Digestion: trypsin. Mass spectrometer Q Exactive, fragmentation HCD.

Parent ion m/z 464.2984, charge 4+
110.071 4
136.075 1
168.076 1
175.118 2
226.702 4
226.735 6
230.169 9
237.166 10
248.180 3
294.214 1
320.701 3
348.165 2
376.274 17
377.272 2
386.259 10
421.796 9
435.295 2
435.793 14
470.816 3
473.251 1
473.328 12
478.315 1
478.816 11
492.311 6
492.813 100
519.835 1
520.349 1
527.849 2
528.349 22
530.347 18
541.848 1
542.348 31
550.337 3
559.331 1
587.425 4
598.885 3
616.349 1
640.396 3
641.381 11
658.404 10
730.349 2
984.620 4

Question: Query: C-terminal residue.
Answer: K, that is, lysine.

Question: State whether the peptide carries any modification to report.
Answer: Yes (a TMT 6/10/11-plex tag on the N-terminus, a TMT 6/10/11-plex tag on K1 and a TMT 6/10/11-plex tag on K11).

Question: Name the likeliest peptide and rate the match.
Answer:
1. (tmt)-K(tmt)PSVNVIQGPK(tmt) (prob. 0.99)

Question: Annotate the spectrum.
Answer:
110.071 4 none
136.075 1 none
168.076 1 none
175.118 2 none
226.702 4 none
226.735 6 none
230.169 9 tag ion
237.166 10 y2(2+)
248.180 3 none
294.214 1 b1(2+)
320.701 3 none
348.165 2 none
376.274 17 y1
377.272 2 y1 13C
386.259 10 b3(2+)
421.796 9 none
435.295 2 none
435.793 14 b4(2+)
470.816 3 none
473.251 1 none
473.328 12 y2
478.315 1 none
478.816 11 none
492.311 6 none
492.813 100 b5(2+)
519.835 1 none
520.349 1 none
527.849 2 none
528.349 22 none
530.347 18 y3
541.848 1 none
542.348 31 b6(2+)
550.337 3 none
559.331 1 none
587.425 4 b1
598.885 3 b7(2+)
616.349 1 none
640.396 3 y4-H2O
641.381 11 y4-NH3
658.404 10 y4
730.349 2 none
984.620 4 b5

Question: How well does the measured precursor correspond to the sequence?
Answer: We calculate m/z 464.3000, so the error is -3.3 ppm.